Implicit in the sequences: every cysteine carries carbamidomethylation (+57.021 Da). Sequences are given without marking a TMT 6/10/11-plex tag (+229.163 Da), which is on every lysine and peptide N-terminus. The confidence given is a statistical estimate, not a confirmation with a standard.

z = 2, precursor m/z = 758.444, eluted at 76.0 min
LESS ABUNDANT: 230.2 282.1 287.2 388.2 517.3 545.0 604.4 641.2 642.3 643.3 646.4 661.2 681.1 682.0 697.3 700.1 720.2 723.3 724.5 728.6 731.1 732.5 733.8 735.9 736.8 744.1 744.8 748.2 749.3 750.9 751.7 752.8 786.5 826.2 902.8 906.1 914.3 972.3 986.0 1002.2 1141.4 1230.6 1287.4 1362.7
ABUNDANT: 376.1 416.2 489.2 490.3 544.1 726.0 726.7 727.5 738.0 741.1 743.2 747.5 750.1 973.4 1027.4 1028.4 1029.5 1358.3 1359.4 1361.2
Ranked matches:
#1 GEQPISADLK: high
Mods: only the fixed ones
Formula: C61[13C]8H116N14[15N]2O21
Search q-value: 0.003
Stretches of unproven order: G1-E2, I5-D8
Marked peaks: y1 = 376.1, y2 = 489.2, b2 = 416.2, b3 = 544.1, b4 = 641.2, b8 = 1027.4, a2 = 388.2, b3 iso1 = 545.0

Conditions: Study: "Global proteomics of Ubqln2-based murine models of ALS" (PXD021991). The study covers Homo sapiens and Mus musculus. Protein digestion was performed with trypsin. The spectra were recorded with CID fragmentation. Low-resolution MS/MS; allow 0.5 m/z on fragment masses.